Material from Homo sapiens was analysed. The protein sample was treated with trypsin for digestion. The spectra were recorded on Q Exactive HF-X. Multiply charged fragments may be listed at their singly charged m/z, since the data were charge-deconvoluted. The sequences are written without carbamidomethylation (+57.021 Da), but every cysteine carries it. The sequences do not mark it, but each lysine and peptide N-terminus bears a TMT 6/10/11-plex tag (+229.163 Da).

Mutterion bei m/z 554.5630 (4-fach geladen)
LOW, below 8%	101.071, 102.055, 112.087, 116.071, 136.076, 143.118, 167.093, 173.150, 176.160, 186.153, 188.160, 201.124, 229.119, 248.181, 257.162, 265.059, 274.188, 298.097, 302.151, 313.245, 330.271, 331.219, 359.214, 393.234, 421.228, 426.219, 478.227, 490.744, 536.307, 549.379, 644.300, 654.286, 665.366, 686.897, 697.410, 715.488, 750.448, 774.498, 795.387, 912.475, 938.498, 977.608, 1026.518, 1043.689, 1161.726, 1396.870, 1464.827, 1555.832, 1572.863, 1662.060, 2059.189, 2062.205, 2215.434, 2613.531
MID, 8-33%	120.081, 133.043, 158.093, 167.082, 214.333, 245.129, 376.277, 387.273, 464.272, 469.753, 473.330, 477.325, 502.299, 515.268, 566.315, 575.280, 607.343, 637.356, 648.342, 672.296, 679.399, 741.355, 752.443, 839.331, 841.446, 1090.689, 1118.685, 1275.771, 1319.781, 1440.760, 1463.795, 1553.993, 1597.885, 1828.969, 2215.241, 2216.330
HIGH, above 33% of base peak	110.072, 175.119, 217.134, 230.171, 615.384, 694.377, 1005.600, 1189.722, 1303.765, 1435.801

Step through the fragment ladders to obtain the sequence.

From precursor m/z 554.5630 and charge 4+, the neutral mass comes to 2214.223 Da.

y ladder as read from the C-terminus, with water plus a proton (19.018) as the base:
y1 175.119: +156.101 = R
y2 274.188: +99.069 = V
y3 387.273: +113.085 = L/I
y4 502.299: +115.026 = D
y5 615.384: +113.085 = L/I
y6 752.443: +137.059 = H
y7 912.475: +160.032 = C(+57.02)
y8 1026.518: +114.043 = N
Gap between the last y ion and the whole peptide (MH+): 1188.71 = an unread stretch

b series, read from the N-terminus, beginning at a proton (1.007):
b1 331.219: +330.212 = T with the terminal +229.16
b ion 648.342: +317.123 = perhaps M + W (order unknown)
b ion 1005.600: +357.258 = K(+229.16)
b ion 1118.685: +113.085 = L/I
b ion 1189.722: +71.037 = A
b ion 1303.765: +114.043 = N
b ion 1463.795: +160.030 = C(+57.02)
b ion 1828.969: +365.174 = an unread stretch
From the final b ion to the full peptide (MH+, water subtracted): 368.25 = an unread stretch

The steps fix T[gap 317.123]KLANCHLDLVR, where a mass stands for residues that they leave open. Each L may be isoleucine.

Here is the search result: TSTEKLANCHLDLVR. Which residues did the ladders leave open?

317.123 = STE (calculated 317.122)
Total: 2214.220 Da calculated, 2214.223 Da from the precursor.

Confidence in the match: very high
Identified fragments: y_1 +R 175.12, y_2 +V 274.19, y_3 +L 387.27, y_4 +D 502.30, y_5 +L 615.38, y_6 +H 752.44, y_7 +C 912.48, y_8 +N 1026.52, y_12^3 566.32, b_1 +T 331.22, b_4 +STE 648.34, b_5 +K 1005.60, b_6 +L 1118.69, b_7 +A 1189.72, b_8 +N 1303.77, b_9 +C 1463.80, b_12 +HLD 1828.97, y_1-NH3 158.09, y_2-NH3 257.16, a_5 977.61, a_6 1090.69, a_7 1161.73, a_8 1275.77, a_9 1435.80, precursor 2215.24, Imm-E 102.06, Imm-H 110.07, Imm-R-NH3 112.09, Imm-C(cam) 133.04, cleaved tag 230.17